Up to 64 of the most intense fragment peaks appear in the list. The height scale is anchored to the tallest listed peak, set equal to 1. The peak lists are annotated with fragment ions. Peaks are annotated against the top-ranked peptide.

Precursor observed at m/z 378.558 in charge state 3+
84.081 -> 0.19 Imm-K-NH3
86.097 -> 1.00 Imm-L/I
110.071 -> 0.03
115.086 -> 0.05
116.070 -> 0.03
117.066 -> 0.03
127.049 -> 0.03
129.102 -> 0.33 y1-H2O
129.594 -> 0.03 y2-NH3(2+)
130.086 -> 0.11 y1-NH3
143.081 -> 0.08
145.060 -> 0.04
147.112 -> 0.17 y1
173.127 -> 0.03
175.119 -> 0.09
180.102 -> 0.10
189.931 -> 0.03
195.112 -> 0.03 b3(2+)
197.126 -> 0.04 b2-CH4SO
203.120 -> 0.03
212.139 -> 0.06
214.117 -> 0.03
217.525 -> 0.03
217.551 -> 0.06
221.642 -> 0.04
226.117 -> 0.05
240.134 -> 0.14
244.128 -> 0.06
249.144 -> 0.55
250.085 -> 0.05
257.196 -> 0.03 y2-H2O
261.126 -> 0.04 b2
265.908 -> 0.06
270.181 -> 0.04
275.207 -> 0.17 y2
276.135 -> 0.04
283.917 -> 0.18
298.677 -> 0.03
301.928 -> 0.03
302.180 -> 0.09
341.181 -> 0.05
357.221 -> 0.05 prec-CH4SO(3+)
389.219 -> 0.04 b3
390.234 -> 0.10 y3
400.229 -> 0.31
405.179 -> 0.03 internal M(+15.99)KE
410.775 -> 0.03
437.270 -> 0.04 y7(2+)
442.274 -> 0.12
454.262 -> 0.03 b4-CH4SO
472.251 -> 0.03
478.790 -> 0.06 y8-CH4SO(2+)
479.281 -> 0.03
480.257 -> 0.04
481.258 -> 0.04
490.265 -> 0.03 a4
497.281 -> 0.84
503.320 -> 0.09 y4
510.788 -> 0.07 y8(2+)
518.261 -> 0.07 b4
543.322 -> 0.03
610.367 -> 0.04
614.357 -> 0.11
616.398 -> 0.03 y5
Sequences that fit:
1) LM(+15.99)KEILDKK (prob. 99%)
Elemental formula: C50H92N12O15S
Backbone bonds with an ion: 8 of 8
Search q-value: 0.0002
From protein: Heat shock protein HSP 90-beta (Hsp90ab1, P11499)
Location: 566-574
Residues whose order the peaks leave open: none

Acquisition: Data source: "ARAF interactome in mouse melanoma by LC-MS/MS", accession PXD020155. The sample was taken from Mus musculus. The proteins were cleaved with trypsin. Acquisition: HCD on Q Exactive HF-X.